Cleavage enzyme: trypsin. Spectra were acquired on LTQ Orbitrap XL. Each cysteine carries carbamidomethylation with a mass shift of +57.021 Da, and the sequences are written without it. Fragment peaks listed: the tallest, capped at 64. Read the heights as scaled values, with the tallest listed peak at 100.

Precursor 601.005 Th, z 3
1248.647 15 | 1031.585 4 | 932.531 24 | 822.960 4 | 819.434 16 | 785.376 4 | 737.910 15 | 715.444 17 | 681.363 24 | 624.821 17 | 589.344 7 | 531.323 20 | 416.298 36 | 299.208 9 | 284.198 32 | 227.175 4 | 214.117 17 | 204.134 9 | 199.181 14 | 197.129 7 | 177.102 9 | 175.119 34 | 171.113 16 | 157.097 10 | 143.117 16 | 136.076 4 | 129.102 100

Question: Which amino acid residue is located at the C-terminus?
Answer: Lysine, written K.

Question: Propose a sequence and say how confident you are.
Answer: GVGLLLGCVLTEAWKGK (prob. 99%)

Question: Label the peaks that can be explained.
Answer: y2 (204.134), y5 (589.344), y7 (819.434), y8 (932.531), y9 (1031.585), y11 (1248.647), y11 2+ (624.821), y12 2+ (681.363), y13 2+ (737.910), y15 2+ (822.960), b2 (157.097), b3 (214.117), a2 (129.102), GL-CO internal (143.117), GL internal (171.113), LL-CO internal (199.181), LL internal (227.175), GLL internal (284.198)

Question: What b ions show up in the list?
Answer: b2 and b3.

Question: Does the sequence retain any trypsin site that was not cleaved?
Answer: 1 (after K15).